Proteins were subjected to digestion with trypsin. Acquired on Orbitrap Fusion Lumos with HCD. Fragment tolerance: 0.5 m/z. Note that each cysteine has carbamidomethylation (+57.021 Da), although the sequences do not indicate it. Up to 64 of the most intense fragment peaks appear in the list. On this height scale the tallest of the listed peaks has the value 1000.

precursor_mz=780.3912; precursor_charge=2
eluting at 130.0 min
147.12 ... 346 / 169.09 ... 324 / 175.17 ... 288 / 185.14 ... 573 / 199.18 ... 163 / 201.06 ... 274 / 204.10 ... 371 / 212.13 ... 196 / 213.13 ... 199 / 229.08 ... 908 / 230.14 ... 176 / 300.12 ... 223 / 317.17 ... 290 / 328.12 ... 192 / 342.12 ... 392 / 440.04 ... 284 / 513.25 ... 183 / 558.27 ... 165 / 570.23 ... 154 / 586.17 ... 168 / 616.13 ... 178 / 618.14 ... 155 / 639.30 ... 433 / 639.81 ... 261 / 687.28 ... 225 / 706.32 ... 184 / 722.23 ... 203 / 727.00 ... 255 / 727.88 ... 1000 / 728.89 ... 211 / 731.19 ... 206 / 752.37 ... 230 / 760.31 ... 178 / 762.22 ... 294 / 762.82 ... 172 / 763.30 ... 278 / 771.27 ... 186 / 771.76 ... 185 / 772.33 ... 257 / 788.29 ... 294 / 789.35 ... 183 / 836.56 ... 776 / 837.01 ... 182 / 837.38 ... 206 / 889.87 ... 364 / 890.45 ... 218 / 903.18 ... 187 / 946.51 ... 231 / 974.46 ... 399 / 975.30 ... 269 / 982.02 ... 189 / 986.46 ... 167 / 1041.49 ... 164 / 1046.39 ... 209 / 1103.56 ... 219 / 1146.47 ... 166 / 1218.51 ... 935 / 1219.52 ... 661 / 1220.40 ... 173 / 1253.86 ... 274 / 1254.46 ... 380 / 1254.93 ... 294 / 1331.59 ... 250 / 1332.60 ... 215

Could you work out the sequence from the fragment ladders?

The uncharged mass of the precursor at m/z 780.3912 (2+) is 1558.768 Da.

y series | from C-terminus | start H2O + H+ (19.018):
y1 147.12: +128.10 = K/Q
y2 204.10: +56.98 = G
y3 317.17: +113.07 = L/I
y5 558.27: +241.10 = a gap that may be K/Q + L/I (this step gives no order)
y6 687.28: +129.01 = E
y7 788.29: +101.01 = T
y8 974.46: +186.17 = W
y9 1103.56: +129.10 = E
y10 1218.51: +114.95 = D
y11 1331.59: +113.08 = L/I
What remains between the final y ion and the whole peptide (MH+)? 228.19 = a gap that may be D + L/I, or E + V, or M + P, or N + N (this step gives no order)

b series, N-terminal end first, starting from the mass of a proton (1.007):
b2 229.08: +228.07 = a gap that may be D + L/I, or E + V, or M + P, or N + N (this step gives no order)
b3 342.12: +113.04 = L/I
b5 586.17: +244.05 = a gap that may be D + E, or F + P, or L/I + M, or M(+15.99) + P (this step gives no order)
b6 772.33: +186.16 = W

These singly charged ions give only part of the sequence: [228.07]LDEWTE[241.10]LG(K/Q). Mass does not tell L from I, so L stands for either.

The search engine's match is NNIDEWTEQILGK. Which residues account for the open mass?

228.07: NN, 228.086 by calculation
241.10: QI, 241.143 by calculation
Total: 1558.763 Da calculated, 1558.768 Da from the precursor.

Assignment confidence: very strong
Identified fragments: y1 (147.12); y2 (204.10); y3 (317.17); y5 (558.27); y6 (687.28); y7 (788.29); y8 (974.46); y9 (1103.56); y10 (1218.51); y11 (1331.59); b2 (229.08); b3 (342.12); b5 (586.17); b6 (772.33); y3-NH3 (300.12); b4-NH3 (440.04); a2 (201.06); prec-H2O^2+ (771.27); y7 M+1 (789.35); y8 M+1 (975.30); y10 M+1 (1219.52); y11 M+1 (1332.60)